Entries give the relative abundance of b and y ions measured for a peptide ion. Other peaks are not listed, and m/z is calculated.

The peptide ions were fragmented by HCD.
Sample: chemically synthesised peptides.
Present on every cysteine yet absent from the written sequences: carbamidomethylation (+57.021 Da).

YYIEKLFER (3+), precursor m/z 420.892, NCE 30
175.119 24 y1+
282.661 1 y4++
304.162 15 y2+
327.134 12 b2+
346.708 30 y5++
411.229 19 y6++
451.230 67 y3+
467.771 50 y7++
549.303 48 y8++
564.314 89 y4+
692.409 81 y5+
821.452 100 y6+
934.536 8 y7+

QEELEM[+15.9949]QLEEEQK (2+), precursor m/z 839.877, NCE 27
147.113 24 y1+
258.108 48 b2+
275.171 36 y2+
387.151 52 b3+
404.214 32 y3+
500.235 23 b4+
525.742 9 y8++
533.257 77 y4+
590.264 9 y9++
629.278 24 b5+
646.806 19 y10++
662.299 88 y5+
711.327 8 y11++
775.383 75 y6+
776.313 16 b6+
903.442 54 y7+
904.372 12 b7+
1017.456 9 b8+
1050.477 100 y8+
1146.498 7 b9+
1179.520 95 y9+
1275.541 7 b10+
1292.604 45 y10+
1404.583 6 b11+
1421.646 52 y11+
1532.642 2 b12+
1550.689 7 y12+

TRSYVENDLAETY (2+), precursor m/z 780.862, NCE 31
182.081 58 y1+
258.156 4 b2+
283.129 75 y2+
345.188 2 b3+
368.685 1 b6++
412.171 2 y3+
425.706 3 b7++
483.220 30 b8++
508.251 9 b4+
539.762 7 b9++
575.280 5 b10++
607.320 23 b5+
639.802 1 b11++
690.326 2 b12++
736.362 19 b6+
850.405 9 b7+
965.432 100 b8+
1078.516 36 b9+
1149.553 41 b10+
1278.596 46 b11+
1379.644 3 b12+

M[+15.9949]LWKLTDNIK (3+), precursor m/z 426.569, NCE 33
147.113 62 y1+
260.197 23 y2+
261.127 12 b2+
295.661 3 y5++
374.240 33 y3+
416.250 11 y7++
447.206 15 b3+
489.267 50 y4+
509.290 14 y8++
565.832 3 y9++
590.314 100 y5+
703.398 73 y6+
831.493 26 y7+

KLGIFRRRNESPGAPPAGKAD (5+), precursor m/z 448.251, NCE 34
134.045 7 y1+
205.082 2 y2+
231.121 1 y5++
242.186 1 b2+
279.648 15 y6++
328.174 25 y7++
333.177 9 y3+
343.226 1 b8+++
381.240 1 b9+++
390.198 19 y4+
424.255 3 b10+++
453.265 5 b11+++
461.235 23 y5+
485.616 4 b12+++
504.623 79 b13+++
528.302 100 b14+++
558.288 46 y6+
560.296 2 y16+++
560.653 1 b15+++
571.357 1 b9++
655.341 2 y7+
678.389 1 b19+++
679.394 1 b11++
727.921 4 b12++
756.431 30 b13++
791.950 1 b14++

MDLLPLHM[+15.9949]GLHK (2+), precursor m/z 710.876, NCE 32
147.113 7 y1+
247.075 67 b2+
284.172 8 y2+
360.159 100 b3+
369.689 3 y6++
397.256 1 y3+
426.231 2 y7++
454.277 5 y4+
473.243 6 b4+
474.758 37 y8++
531.300 10 y9++
570.296 2 b5+
587.842 5 y10++
637.823 1 b11++
645.355 2 y11++
738.372 18 y6+
851.456 6 y7+
948.508 82 y8+
1024.495 1 b9+
1061.592 5 y9+
1137.579 2 b10+
1174.677 1 y10+

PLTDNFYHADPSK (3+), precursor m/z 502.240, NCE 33
147.113 46 y1+
211.144 31 b2+
234.145 25 y2+
312.192 5 b3+
327.664 5 y6++
331.198 100 y3+
409.196 4 y7++
427.219 6 b4+
446.225 12 y4+
494.730 7 b8++
517.262 19 y5+
530.248 8 b9++
539.751 8 y9++
541.262 8 b5+
587.762 21 b10++
597.265 7 y10++
647.789 25 y11++
654.321 22 y6+
688.330 9 b6+
704.331 16 y12++
817.384 13 y7+
1078.495 8 y9+

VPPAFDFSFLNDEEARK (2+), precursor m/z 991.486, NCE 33
147.113 1 y1+
197.128 25 b2+
294.181 4 b3+
303.214 2 y2+
365.218 7 b4+
374.251 9 y3+
503.294 4 y4+
512.287 5 b5+
627.314 2 b6+
632.336 15 y5+
678.333 1 y11++
747.363 4 y6+
774.382 2 b7+
809.381 2 y13++
844.899 2 y14++
861.406 10 y7+
861.414 10 b8+
893.426 15 y15++
941.952 100 y16++
974.490 10 y8+
1008.483 1 b9+
1121.559 9 y9+
1121.567 9 b10+
1208.591 13 y10+
1355.659 16 y11+
1470.686 8 y12+
1617.754 5 y13+
1688.792 3 y14+
1785.844 13 y15+

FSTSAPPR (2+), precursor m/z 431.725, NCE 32
175.119 17 y1+
220.634 3 y4++
235.108 20 b2+
264.150 2 y5++
272.172 9 y2+
314.674 1 y6++
369.224 100 y3+
423.187 1 b4+
440.262 59 y4+
527.294 96 y5+
628.341 98 y6+
715.373 55 y7+

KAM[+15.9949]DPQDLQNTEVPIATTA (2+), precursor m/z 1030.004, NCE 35
191.103 54 y2+
292.150 15 y3+
347.175 10 b3+
363.187 9 y4+
462.202 36 b4+
573.324 100 y6+
629.790 35 b11++
687.313 20 b6+
694.312 11 b12++
792.372 9 b14++
802.340 26 b7+
915.424 33 b8+
1043.483 25 b9+
1157.526 8 b10+
1258.573 7 b11+
1486.684 15 b13+

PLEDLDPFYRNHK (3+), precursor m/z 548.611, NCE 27
147.113 7 y1+
211.144 17 b2+
284.172 1 y2+
340.187 7 b3+
398.215 1 y3+
432.727 1 y6++
455.214 7 b4+
481.254 100 y7++
538.767 3 y8++
554.316 2 y4+
568.298 3 b5+
595.309 8 y9++
652.823 13 y10++
680.830 1 b11++
683.325 32 b6+
717.344 62 y11++
749.360 4 b12++
773.886 36 y12++
864.448 2 y6+
927.446 1 b8+
961.500 9 y7+
1076.527 1 y8+
1360.653 1 b11+